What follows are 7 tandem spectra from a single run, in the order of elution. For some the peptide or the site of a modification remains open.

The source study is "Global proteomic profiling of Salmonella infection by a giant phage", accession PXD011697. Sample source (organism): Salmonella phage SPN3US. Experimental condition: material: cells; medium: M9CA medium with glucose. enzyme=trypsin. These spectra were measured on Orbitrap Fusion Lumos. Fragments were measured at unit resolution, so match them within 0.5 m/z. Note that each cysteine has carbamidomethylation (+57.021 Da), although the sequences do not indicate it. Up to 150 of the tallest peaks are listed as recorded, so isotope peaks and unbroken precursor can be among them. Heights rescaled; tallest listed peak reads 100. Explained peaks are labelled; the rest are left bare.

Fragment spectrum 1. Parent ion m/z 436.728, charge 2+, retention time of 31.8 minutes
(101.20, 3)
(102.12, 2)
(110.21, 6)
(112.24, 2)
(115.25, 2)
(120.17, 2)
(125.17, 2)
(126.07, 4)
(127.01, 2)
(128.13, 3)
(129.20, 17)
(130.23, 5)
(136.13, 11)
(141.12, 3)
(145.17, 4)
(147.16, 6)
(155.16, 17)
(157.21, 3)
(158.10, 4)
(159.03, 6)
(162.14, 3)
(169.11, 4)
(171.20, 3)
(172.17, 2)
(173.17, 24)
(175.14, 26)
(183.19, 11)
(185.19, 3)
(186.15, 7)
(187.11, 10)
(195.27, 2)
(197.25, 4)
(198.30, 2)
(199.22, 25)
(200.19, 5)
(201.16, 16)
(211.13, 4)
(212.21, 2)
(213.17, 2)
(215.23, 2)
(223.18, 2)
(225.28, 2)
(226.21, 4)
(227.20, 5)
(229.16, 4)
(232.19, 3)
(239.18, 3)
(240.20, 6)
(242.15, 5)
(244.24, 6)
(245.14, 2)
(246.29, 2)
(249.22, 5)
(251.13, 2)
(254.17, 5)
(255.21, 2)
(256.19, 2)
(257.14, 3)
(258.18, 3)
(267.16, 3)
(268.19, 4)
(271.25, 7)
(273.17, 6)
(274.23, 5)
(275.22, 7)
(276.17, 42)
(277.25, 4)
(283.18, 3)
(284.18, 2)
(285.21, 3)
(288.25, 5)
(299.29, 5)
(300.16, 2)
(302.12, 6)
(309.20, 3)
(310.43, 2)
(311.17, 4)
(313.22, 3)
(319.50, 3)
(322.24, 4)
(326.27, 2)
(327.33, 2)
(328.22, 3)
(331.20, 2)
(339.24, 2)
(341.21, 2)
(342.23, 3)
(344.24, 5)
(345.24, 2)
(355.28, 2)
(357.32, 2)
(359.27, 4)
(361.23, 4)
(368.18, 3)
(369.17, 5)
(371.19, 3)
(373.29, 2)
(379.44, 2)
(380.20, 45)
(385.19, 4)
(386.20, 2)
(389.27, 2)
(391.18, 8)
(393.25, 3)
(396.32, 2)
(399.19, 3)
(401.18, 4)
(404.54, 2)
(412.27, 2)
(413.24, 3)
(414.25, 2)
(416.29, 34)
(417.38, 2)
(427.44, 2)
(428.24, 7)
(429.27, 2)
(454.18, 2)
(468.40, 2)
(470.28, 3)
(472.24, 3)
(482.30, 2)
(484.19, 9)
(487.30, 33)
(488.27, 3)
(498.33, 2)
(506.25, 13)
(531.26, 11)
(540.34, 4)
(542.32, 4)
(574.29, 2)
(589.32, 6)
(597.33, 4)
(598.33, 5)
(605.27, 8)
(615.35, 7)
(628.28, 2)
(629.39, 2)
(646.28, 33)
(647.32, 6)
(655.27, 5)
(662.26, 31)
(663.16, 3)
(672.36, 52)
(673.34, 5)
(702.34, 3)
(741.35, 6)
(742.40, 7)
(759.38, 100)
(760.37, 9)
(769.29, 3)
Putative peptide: no peptide assigned

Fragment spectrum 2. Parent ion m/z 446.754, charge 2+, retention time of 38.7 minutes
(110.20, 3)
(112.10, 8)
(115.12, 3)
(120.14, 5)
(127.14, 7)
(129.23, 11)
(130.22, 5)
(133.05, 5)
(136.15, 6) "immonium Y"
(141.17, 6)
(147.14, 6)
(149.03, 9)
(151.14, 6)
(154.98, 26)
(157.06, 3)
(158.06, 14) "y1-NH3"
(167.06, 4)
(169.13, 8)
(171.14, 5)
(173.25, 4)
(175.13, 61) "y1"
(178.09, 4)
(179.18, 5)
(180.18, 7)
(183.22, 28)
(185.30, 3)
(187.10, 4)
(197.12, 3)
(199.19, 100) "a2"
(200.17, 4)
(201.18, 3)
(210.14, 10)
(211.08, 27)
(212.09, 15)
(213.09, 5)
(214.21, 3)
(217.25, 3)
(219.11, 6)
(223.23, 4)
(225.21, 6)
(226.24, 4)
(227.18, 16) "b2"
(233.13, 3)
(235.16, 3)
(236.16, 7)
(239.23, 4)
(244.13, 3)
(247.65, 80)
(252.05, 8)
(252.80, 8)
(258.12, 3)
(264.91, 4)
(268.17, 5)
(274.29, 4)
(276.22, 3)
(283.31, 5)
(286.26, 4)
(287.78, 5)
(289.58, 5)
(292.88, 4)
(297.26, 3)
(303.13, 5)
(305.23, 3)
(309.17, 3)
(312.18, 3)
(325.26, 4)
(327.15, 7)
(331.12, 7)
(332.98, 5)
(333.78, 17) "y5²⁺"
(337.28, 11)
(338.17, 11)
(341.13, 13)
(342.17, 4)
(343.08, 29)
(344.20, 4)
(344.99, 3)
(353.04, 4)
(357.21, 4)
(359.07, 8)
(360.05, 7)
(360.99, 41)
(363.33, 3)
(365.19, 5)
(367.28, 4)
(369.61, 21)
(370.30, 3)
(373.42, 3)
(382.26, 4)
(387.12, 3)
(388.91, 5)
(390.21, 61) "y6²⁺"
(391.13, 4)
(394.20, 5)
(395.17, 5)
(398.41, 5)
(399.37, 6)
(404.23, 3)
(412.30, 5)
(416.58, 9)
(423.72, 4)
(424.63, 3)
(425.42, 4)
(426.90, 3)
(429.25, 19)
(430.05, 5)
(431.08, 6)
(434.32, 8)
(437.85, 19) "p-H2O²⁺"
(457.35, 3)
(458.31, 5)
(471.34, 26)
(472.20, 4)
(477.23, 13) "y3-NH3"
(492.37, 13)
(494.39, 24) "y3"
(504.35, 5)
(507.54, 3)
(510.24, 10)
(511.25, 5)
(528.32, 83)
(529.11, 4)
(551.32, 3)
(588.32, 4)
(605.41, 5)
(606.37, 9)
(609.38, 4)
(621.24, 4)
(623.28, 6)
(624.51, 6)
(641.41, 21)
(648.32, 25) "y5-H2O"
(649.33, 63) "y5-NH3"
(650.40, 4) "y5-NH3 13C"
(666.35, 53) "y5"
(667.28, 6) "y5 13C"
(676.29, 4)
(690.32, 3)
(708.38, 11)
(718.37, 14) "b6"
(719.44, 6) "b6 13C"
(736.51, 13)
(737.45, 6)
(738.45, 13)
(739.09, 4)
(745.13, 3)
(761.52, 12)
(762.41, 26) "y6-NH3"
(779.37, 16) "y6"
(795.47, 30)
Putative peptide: IIGDYRR (low, 60%)

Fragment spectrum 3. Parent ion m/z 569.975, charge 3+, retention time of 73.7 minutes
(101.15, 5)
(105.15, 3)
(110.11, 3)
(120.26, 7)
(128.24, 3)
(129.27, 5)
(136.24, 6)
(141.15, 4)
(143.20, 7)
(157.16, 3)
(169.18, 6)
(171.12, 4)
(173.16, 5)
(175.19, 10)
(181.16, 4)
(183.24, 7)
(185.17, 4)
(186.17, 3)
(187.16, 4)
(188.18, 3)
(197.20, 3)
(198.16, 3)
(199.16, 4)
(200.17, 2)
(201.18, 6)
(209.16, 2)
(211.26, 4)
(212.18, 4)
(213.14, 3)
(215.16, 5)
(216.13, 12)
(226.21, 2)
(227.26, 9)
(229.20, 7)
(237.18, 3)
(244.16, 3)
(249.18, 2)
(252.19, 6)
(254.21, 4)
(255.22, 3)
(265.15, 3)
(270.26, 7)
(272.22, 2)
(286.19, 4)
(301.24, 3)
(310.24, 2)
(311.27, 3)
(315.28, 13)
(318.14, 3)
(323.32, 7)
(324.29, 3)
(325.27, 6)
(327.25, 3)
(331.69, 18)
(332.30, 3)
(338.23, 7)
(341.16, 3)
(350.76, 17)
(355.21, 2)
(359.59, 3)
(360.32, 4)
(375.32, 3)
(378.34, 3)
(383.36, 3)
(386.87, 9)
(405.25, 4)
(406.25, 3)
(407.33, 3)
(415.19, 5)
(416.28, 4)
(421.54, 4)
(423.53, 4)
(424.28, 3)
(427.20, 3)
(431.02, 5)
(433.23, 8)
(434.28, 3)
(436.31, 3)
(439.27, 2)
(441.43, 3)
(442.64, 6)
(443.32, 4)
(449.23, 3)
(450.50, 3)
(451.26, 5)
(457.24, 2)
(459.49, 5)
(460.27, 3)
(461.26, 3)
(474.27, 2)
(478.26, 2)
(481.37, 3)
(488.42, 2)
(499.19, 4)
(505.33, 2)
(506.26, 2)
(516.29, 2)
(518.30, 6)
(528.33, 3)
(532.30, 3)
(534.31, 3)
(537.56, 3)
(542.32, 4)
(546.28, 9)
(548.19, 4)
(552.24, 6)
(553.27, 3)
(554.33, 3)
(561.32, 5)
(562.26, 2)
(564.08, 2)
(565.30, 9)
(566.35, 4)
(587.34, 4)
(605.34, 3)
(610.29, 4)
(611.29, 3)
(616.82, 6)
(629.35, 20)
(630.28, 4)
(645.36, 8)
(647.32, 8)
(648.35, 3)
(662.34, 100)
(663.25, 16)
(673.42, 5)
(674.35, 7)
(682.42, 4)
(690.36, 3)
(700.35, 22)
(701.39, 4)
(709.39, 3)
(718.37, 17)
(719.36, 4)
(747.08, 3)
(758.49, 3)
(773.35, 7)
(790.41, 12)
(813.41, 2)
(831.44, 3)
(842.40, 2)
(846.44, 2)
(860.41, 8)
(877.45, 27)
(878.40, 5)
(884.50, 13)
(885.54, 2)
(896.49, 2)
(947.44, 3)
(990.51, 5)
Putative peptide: unidentified

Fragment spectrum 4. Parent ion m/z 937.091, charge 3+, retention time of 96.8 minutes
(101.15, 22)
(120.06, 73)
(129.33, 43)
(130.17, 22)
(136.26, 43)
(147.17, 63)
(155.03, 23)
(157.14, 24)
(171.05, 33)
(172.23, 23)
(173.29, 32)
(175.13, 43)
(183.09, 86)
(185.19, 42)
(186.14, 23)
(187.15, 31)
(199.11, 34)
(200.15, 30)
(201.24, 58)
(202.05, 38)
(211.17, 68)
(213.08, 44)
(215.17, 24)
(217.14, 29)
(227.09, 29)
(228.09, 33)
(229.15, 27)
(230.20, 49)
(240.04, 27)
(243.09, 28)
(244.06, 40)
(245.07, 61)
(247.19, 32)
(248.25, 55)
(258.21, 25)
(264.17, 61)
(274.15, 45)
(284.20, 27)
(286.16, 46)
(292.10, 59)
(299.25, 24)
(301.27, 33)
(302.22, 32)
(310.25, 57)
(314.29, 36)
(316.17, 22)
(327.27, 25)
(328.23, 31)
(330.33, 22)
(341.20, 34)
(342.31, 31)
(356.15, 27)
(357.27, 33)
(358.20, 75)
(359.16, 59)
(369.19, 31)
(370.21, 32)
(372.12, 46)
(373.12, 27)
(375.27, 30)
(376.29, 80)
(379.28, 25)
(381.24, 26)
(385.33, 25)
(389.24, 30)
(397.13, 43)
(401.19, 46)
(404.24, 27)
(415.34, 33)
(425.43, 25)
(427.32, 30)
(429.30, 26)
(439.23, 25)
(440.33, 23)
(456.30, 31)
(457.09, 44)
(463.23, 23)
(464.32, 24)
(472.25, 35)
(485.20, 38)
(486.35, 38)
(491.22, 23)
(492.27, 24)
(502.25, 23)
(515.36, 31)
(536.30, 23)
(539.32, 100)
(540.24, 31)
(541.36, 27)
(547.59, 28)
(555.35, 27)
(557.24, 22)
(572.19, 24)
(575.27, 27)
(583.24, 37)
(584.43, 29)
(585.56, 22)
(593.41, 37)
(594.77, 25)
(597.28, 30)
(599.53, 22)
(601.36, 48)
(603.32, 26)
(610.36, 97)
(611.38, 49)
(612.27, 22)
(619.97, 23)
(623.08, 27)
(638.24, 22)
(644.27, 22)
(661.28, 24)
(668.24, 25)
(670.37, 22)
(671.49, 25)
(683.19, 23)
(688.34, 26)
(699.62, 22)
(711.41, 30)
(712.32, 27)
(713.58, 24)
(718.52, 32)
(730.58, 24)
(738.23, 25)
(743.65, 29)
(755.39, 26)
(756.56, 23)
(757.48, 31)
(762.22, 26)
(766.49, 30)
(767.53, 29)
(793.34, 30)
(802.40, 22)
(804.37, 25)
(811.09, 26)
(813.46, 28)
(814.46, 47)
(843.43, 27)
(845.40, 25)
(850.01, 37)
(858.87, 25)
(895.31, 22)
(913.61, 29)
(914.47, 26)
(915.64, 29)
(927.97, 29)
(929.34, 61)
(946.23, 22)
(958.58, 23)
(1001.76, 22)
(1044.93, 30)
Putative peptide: unidentified

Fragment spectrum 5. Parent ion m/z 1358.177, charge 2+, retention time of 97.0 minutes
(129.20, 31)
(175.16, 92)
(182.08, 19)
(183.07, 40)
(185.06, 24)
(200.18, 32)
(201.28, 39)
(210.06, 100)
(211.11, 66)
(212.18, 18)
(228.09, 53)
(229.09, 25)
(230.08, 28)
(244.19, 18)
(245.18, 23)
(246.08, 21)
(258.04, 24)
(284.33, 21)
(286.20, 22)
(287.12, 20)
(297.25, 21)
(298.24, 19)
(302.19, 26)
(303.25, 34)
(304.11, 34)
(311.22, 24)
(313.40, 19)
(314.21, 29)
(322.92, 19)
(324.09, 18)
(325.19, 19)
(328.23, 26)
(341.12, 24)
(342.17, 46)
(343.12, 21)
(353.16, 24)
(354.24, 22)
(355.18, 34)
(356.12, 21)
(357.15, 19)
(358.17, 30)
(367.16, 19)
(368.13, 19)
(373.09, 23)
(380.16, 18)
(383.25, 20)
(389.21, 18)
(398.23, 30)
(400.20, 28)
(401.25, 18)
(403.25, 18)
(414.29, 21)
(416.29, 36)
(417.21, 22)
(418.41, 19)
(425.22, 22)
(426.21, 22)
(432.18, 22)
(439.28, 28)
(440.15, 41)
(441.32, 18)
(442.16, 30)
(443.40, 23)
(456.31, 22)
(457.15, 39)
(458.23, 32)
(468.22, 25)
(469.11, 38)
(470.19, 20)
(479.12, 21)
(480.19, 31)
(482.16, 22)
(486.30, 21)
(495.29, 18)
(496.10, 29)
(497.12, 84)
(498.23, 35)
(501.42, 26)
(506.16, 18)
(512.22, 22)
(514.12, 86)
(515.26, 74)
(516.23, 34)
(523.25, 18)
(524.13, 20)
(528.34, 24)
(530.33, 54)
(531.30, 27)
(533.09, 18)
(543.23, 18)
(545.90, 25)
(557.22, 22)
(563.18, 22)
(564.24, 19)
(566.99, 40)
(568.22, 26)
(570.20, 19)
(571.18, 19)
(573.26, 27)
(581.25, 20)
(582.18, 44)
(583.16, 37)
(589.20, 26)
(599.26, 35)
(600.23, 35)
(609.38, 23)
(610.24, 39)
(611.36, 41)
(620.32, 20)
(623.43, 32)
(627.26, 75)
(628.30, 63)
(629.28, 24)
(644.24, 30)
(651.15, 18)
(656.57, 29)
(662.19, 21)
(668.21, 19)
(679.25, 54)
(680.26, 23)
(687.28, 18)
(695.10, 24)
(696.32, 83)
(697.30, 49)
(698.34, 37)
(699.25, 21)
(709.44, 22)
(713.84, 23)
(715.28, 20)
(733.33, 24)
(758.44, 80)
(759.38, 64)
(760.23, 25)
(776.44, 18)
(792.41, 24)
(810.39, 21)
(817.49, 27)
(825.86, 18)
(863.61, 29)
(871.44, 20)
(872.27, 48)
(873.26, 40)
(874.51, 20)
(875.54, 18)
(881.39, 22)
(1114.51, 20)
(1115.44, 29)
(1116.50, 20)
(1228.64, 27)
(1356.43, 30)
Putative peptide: unassigned

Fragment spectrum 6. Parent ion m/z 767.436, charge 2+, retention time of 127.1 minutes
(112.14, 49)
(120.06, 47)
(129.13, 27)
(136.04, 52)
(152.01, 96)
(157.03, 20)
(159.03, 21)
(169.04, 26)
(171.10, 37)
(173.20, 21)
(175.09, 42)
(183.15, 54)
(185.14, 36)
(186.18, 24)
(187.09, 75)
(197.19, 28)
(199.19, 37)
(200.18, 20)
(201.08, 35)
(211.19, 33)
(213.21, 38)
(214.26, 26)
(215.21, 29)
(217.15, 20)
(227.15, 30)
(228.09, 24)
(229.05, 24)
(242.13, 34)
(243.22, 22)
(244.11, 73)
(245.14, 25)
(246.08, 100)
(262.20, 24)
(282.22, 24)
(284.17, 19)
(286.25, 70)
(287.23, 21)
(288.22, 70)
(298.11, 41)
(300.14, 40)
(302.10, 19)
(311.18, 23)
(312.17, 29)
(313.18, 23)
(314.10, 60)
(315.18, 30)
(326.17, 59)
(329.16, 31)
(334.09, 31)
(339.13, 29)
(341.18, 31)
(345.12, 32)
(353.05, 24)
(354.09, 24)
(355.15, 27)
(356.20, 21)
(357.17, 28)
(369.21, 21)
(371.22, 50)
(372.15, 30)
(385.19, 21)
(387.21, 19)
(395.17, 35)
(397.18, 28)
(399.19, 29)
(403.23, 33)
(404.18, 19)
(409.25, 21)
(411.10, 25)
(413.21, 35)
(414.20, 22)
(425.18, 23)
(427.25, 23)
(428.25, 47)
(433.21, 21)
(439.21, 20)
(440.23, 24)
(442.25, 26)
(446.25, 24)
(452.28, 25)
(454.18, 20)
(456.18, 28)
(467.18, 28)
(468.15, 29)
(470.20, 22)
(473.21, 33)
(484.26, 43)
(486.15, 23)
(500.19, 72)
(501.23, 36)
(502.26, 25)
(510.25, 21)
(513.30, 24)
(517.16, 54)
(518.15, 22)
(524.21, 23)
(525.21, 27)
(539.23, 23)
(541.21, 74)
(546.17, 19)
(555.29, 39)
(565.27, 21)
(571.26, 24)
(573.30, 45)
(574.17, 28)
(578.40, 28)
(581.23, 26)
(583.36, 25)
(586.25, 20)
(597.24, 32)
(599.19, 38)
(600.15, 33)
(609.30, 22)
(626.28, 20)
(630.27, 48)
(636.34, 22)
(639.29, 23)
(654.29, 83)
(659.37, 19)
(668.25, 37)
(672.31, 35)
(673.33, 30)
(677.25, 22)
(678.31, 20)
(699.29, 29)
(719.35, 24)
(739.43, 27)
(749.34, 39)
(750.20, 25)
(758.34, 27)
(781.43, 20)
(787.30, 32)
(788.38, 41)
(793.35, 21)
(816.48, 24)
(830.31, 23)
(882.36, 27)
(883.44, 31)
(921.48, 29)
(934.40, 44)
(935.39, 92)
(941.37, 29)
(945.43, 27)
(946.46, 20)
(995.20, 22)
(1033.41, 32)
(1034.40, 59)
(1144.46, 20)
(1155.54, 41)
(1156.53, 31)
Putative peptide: unknown

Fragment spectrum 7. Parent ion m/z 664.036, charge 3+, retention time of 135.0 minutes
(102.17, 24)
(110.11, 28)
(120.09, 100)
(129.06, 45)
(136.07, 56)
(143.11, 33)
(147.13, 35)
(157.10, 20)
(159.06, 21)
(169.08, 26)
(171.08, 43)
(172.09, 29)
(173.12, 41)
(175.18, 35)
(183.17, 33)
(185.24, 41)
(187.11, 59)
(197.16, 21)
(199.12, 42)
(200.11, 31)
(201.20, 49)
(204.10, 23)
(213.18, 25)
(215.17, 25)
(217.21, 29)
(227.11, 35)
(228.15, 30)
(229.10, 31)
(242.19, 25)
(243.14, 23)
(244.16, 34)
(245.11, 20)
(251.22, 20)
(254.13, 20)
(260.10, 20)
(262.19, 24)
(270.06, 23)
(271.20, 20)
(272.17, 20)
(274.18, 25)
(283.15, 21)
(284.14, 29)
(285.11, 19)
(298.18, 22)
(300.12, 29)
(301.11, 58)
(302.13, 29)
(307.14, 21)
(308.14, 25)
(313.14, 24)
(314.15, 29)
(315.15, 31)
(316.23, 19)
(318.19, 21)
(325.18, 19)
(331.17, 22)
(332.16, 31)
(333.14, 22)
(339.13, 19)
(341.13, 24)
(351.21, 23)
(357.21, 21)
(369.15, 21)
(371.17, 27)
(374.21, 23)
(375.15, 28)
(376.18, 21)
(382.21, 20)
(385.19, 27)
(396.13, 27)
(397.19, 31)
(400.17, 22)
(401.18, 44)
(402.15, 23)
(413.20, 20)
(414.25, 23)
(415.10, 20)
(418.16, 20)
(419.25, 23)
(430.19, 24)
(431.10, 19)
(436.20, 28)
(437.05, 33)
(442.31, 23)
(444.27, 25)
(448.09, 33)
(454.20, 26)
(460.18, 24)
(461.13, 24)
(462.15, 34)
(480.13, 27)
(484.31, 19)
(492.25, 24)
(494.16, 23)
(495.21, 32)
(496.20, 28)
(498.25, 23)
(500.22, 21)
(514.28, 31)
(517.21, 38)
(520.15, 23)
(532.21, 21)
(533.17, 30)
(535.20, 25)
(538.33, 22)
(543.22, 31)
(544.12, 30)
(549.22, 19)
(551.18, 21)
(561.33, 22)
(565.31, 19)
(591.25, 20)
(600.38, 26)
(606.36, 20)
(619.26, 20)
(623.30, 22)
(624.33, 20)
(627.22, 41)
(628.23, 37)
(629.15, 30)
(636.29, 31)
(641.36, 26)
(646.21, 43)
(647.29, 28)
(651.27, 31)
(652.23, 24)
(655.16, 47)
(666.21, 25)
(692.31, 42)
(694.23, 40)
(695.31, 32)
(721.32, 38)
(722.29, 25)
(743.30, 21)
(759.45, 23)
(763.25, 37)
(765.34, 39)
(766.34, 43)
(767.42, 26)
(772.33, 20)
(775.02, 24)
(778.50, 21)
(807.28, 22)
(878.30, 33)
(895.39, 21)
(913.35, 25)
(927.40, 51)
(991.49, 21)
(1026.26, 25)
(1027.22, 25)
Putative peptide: no confident match